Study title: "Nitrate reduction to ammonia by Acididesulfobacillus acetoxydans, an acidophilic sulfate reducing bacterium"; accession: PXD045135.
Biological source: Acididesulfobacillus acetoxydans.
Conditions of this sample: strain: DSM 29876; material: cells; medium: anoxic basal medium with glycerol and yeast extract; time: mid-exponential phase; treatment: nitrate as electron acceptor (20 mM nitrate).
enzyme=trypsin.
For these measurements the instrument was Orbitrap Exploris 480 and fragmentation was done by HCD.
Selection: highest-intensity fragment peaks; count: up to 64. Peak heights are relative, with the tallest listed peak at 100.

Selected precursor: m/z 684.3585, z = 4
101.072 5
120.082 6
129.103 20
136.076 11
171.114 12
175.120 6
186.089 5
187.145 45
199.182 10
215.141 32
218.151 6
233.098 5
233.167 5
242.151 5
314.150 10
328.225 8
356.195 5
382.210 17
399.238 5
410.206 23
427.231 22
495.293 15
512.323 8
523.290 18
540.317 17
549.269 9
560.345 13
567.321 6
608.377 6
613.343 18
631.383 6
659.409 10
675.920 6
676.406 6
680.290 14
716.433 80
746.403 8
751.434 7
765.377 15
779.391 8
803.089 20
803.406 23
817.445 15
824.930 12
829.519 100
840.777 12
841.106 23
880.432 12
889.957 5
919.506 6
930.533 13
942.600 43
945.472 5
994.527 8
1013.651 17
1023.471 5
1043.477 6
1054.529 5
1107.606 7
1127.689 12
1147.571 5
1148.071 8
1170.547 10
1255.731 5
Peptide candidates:
  TLILGEDSKEPYSDQKLADLLTER (confidence 90%)
Calculated monoisotopic mass: 2733.4073 Da; Matched intensity: 26%; Bonds covered: 10 of 23; Precursor neutral mass: 2733.405 Da
Peak labels:
187.145  a2+
215.141  b2+
841.106  y22+++ 13C
765.377  y20+++
817.445  y7+
930.533  y8+
824.930  y14++
840.777  y22+++
880.432  y15-H2O++
136.076  immonium Y
1148.071  y20++ 13C
746.403  y6+
328.225  b3+
631.383  y5+
175.120  y1+
1147.571  y20++
101.072  immonium Q
1054.529  y18++
Likely co-fragmented peptide: LGANAILGVSLAAAK (2+), giving b2+ 171.114, y2+ 218.151, b3+ 242.151, b4+ 356.195, b5+ 427.231, b6+ 540.317, y6+ 560.345, y7+ 659.409, y8+ 716.433, y9+ 829.519, y10+ 942.600, y12+ 1127.689